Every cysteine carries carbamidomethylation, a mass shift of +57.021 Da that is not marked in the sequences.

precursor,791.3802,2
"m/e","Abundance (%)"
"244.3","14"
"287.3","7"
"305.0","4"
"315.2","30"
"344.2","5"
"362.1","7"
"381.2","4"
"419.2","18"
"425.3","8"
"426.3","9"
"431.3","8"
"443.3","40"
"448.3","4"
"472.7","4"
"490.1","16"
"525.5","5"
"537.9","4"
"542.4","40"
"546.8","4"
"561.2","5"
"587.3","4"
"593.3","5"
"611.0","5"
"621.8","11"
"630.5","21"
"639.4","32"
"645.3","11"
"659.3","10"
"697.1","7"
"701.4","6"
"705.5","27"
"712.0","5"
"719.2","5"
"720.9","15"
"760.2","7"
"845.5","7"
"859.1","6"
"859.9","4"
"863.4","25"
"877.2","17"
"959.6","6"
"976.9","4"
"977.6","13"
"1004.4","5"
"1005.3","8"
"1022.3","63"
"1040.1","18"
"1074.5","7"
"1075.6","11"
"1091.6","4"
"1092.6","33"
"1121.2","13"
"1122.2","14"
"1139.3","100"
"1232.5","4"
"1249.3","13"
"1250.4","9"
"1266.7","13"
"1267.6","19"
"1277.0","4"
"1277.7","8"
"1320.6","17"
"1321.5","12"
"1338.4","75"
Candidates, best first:
* (+27.99)-IYGGADNGTYVQAPK | strong
Calculated monoisotopic mass: 1580.7471 Da
Intensity explained: 77%
Backbone bonds with an ion: 12 of 14
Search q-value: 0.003
Source protein: Methyl-accepting chemotaxis protein McpB (mcpB, P39215)
Protein positions: 112-126
Precursor neutral mass: 1580.746 Da
Peak assignments: y2 (244.3), b2-H2O (287.3), b2 (305.0), y3 (315.2), b3-H2O (344.2), b3 (362.1), b4 (419.2), y4-H2O (425.3), y4-NH3 (426.3), y4 (443.3), b5 (490.1), y5 (542.4), y10^2+ (546.8), b6-H2O (587.3), y12^2+ (611.0), y13-H2O^2+ (630.5), y13^2+ (639.4), b7-H2O (701.4), y6 (705.5), b7 (719.2), y14^2+ (720.9), y8-H2O (845.5), y8 (863.4), b9 (877.2), y9-H2O (959.6), y9 (977.6), b10-H2O (1022.3), y10-H2O (1074.5), y10-NH3 (1075.6), y10 (1092.6), b11 (1139.3), b12 (1267.6), y13 (1277.7), b13-H2O (1320.6), b13 (1338.4)

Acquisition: The sample is from Bacillus subtilis subsp. subtilis str. 168. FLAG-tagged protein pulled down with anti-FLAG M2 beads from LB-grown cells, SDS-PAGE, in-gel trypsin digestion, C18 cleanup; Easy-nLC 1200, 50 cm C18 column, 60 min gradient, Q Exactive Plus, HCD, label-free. Experimental condition: strain: 168; material: cells; medium: LB; extract: anti-FLAG affinity pull-down, in-gel tryptic digest. For digestion, trypsin was used. The instrument in this experiment was Q Exactive Plus. Fragments were measured at unit resolution, so match them within 0.5 m/z.